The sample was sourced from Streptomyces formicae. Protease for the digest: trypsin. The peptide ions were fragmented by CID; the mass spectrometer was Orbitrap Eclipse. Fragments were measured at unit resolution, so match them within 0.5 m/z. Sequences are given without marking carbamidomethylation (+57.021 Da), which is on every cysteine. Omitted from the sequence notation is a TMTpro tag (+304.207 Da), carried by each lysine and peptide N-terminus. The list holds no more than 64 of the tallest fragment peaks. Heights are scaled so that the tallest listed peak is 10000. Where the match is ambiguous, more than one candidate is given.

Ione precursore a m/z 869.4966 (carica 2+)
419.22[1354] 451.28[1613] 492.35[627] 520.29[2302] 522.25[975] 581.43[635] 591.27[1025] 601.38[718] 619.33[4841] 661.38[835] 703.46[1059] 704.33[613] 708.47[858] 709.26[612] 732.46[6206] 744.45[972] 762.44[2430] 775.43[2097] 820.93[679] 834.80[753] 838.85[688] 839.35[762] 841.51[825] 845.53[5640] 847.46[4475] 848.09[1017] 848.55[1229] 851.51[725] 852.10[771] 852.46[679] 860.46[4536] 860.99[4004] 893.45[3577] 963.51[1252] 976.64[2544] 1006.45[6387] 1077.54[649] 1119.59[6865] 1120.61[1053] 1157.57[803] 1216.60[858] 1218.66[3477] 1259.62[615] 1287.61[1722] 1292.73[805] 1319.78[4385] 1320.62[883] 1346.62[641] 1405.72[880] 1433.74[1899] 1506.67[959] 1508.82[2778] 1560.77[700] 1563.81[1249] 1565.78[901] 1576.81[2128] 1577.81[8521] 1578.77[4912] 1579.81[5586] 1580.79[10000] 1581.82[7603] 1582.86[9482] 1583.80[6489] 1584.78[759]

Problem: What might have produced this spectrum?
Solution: NTVIIMTTNLGTR (firm)

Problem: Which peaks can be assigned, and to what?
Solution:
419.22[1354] [b1] 451.28[1613] [unassigned] 492.35[627] [a2] 520.29[2302] [b2] 522.25[975] [unassigned] 581.43[635] [unassigned] 591.27[1025] [a3] 601.38[718] [b3-H2O] 619.33[4841] [b3] 661.38[835] [y6] 703.46[1059] [unassigned] 704.33[613] [unassigned] 708.47[858] [unassigned] 709.26[612] [unassigned] 732.46[6206] [b4] 744.45[972] [y7-H2O] 762.44[2430] [y7] 775.43[2097] [unassigned] 820.93[679] [unassigned] 834.80[753] [unassigned] 838.85[688] [unassigned] 839.35[762] [unassigned] 841.51[825] [unassigned] 845.53[5640] [b5] 847.46[4475] [unassigned] 848.09[1017] [unassigned] 848.55[1229] [unassigned] 851.51[725] [unassigned] 852.10[771] [unassigned] 852.46[679] [unassigned] 860.46[4536] [precursor-H2O++] 860.99[4004] [unassigned] 893.45[3577] [y8] 963.51[1252] [unassigned] 976.64[2544] [b6] 1006.45[6387] [y9] 1077.54[649] [b7] 1119.59[6865] [y10] 1120.61[1053] [y10 iso1] 1157.57[803] [unassigned] 1216.60[858] [unassigned] 1218.66[3477] [y11] 1259.62[615] [unassigned] 1287.61[1722] [unassigned] 1292.73[805] [b9] 1319.78[4385] [y12] 1320.62[883] [y12 iso1] 1346.62[641] [unassigned] 1405.72[880] [b10] 1433.74[1899] [unassigned] 1506.67[959] [unassigned] 1508.82[2778] [unassigned] 1560.77[700] [unassigned] 1563.81[1249] [b12] 1565.78[901] [unassigned] 1576.81[2128] [unassigned] 1577.81[8521] [unassigned] 1578.77[4912] [unassigned] 1579.81[5586] [unassigned] 1580.79[10000] [unassigned] 1581.82[7603] [unassigned] 1582.86[9482] [unassigned] 1583.80[6489] [unassigned] 1584.78[759] [unassigned]

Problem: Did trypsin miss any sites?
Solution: None were missed.

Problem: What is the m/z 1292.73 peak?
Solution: m/z 1292.73 = b9; the first 9 residues (NTVIIMTTN), charge 1+.

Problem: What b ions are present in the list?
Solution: b1, b2, b3, b4, b5, b6, b7, b9, b10 and b12.

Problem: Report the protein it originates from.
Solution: ATP-dependent Clp protease ATP-binding subunit (J4032_02715, A0ABY3WDC2), residues 656 to 668 (other genes whose proteins hold it: 1).